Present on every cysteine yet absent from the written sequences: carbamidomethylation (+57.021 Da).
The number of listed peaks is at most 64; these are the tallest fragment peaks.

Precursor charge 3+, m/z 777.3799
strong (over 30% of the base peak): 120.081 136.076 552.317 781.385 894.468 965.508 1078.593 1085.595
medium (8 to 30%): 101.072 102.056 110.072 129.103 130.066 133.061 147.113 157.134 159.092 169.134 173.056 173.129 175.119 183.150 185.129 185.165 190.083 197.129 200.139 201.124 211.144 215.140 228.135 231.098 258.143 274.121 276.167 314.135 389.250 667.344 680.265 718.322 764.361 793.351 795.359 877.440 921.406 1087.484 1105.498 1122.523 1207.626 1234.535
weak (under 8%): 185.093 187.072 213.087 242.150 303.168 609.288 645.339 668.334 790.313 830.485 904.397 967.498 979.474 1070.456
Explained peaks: 175.119 -> y1 +R | 276.167 -> y2 +T | 389.250 -> y3 +I | 552.317 -> y4 +Y | 667.344 -> y5 +D | 781.385 -> y6 +N | 894.468 -> y7 +L | 965.508 -> y8 +A | 1078.593 -> y9 +I | 1207.626 -> y10 +E | 274.121 -> b2 +WS | 680.265 -> b5 +YEN | 793.351 -> b6 +L | 921.406 -> b7 +Q | 764.361 -> y6-17 | 877.440 -> y7-17 | 904.397 -> b7-17 | 1105.498 -> b9-18 | 1234.535 -> b10-18 | 157.134 -> int(IA-28) | 185.129 -> int(IA) | 197.129 -> int(IT-18) | 200.139 -> int(NL-28) | 213.087 -> int(TE-18) | 215.140 -> int(IT) | 228.135 -> int(NL) | 231.098 -> int(TE) | 242.150 -> int(LQ) | 101.072 -> immonium Q | 102.056 -> immonium E | 136.076 -> immonium Y | 159.092 -> immonium W
Possible sequences:
1) WSYENLQTTEIALNDYITR	almost certain, 99%
Mods: none | Chemical formula: C104H156N26O35 | Intensity explained: 66% | Bond coverage: 14 of 18 | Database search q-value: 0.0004 | Organism: Trypanosoma brucei | Observed mass: 2329.118 Da | Stretches of unproven order: W1-S2, Y3-N5

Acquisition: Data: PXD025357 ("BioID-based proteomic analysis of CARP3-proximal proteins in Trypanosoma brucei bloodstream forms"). Sample from Trypanosoma brucei. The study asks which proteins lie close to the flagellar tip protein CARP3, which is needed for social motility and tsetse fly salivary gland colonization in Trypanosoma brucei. Sample conditions: material: cells; time: bloodstream form. Enzyme: trypsin. The measurements were made on Q Exactive. Charge deconvolution was applied to those fragments whose charge was readable.